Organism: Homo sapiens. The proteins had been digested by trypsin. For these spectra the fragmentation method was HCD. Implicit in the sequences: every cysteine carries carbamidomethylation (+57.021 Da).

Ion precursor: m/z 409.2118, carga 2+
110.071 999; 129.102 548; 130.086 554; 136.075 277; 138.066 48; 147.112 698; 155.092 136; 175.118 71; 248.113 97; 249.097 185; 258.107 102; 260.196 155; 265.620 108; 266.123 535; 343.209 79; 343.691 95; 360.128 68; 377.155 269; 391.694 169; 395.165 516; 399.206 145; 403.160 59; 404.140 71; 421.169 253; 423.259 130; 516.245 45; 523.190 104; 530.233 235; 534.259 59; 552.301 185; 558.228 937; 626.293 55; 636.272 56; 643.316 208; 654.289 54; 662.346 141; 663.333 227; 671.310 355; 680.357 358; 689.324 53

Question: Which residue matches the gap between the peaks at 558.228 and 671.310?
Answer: The difference is 113.082, which corresponds to leucine or isoleucine (L/I), residue mass 113.084.

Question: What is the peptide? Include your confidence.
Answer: HQEYLK, probability 0.99

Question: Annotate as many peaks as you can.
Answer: 147.112 is y1, 260.196 is y2, 423.259 is y3, 552.301 is y4, 680.357 is y5, 266.123 is b2, 395.165 is b3, 558.228 is b4, 671.310 is b5, 129.102 is y1-18, 130.086 is y1-17, 662.346 is y5-18, 663.333 is y5-17, 248.113 is b2-18, 249.097 is b2-17, 377.155 is b3-18, 654.289 is b5-17, 530.233 is a4, 643.316 is a5, 258.107 is int QE, 403.160 is int QEY-18, 421.169 is int QEY, 110.071 is imm. H, 136.075 is imm. Y

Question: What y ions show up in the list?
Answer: y1, y2, y3, y4 and y5.

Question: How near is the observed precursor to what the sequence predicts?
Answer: The theoretical value, m/z 409.2138, yields a relative error of -4.8 ppm.

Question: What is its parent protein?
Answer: Nucleolar protein 12 (NOL12, Q9UGY1), residues 65 to 70; it is shared, with other genes numbering 1.

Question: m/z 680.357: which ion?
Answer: That's y5 at m/z 680.357, in other words the last 5 residues (QEYLK), charge 1+.